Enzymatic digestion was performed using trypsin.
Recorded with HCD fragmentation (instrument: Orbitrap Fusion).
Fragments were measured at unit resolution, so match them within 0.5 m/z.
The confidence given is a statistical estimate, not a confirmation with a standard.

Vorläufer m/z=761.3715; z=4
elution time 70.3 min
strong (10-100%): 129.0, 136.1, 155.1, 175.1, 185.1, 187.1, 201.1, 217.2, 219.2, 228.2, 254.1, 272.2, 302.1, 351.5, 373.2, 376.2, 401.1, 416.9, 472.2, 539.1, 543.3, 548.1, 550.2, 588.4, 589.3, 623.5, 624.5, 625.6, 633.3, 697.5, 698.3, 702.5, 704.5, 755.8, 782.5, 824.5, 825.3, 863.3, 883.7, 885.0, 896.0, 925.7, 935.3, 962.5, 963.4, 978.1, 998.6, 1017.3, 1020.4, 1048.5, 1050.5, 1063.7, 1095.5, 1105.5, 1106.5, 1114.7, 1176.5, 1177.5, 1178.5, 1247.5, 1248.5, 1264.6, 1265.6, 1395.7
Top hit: VQSGIHGN[+0.9840]ATQTSIPGVFAAGDVMDHIYR
How sure: 0.45
Close rivals: VQSGIHGNATQ[+0.9840]TSIPGVFAAGDVMDHIYR (confidence 0.25); VQ[+0.9840]SGIHGNATQTSIPGVFAAGDVMDHIYR (confidence 0.05); other (confidence 0.25)
Interpreted peaks for the first candidate:
175.1 → y1 +R
588.4 → y4 +HIY
1048.5 → y8
1105.5 → y9 +G
1176.5 → y10 +A
1247.5 → y11 +A
624.5 → y11 2+
824.5 → y15 2+
550.2 → y15 3+
228.2 → b2 +VQ
548.1 → b11 2+
1395.7 → b14 +TSI
1264.6 → b13-H2O
1265.6 → b13-NH3
698.3 → b14 2+ or y12 2+
136.1 → Y immonium
1177.5 → y10 M+1
1248.5 → y11 M+1